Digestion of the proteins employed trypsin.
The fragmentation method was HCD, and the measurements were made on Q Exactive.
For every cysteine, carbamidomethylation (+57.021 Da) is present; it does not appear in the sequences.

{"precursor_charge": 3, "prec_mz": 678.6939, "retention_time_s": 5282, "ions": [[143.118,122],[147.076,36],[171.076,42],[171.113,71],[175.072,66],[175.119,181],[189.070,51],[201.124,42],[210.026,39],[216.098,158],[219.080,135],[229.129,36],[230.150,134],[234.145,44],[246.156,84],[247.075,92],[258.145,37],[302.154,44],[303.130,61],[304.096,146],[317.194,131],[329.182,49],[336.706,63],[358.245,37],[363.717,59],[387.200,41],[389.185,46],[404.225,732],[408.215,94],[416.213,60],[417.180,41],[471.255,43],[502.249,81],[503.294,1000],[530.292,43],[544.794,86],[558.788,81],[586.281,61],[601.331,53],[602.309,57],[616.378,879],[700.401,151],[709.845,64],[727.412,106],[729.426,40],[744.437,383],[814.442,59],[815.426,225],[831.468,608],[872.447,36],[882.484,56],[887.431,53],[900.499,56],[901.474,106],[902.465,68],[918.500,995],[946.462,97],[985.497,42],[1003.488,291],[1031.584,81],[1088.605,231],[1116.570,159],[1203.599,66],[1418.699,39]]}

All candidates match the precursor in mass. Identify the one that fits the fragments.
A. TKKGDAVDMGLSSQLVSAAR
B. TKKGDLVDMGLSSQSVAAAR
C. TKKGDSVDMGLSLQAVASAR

TKKGDAVDMGLSSQLVSAAR (A). Matched b and y ions per candidate: 27 for A, 6 for B and 8 for C.

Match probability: 0.99
Fragment ions: [(175.119, "y1"), (246.156, "y2"), (317.194, "y3"), (404.225, "y4"), (503.294, "y5"), (616.378, "y6"), (744.437, "y7"), (831.468, "y8"), (918.500, "y9"), (1031.584, "y10"), (1088.605, "y11"), (230.150, "b2"), (358.245, "b3"), (530.292, "b5"), (601.331, "b6"), (700.401, "b7"), (815.426, "b8"), (408.215, "b8^2"), (946.462, "b9"), (1003.488, "b10"), (502.249, "b10^2"), (1116.570, "b11"), (558.788, "b11^2"), (1203.599, "b12"), (602.309, "b12^2"), (1418.699, "b14"), (709.845, "b14^2"), (229.129, "y2-17"), (387.200, "y4-17"), (727.412, "y7-17"), (363.717, "y7-18^2"), (814.442, "y8-17"), (901.474, "y9-17"), (171.113, "b3-17^2"), (147.076, "internal-SS-28"), (175.072, "internal-SS"), (189.070, "internal-MG"), (201.124, "internal-LS"), (216.098, "internal-SQ"), (219.080, "internal-DM-28"), (247.075, "internal-DM"), (258.145, "internal-GLS"), (302.154, "internal-MGL"), (303.130, "internal-SSQ"), (304.096, "internal-DMG"), (329.182, "internal-SQL"), (389.185, "internal-MGLS"), (416.213, "internal-LSSQ"), (417.180, "internal-AVDM")]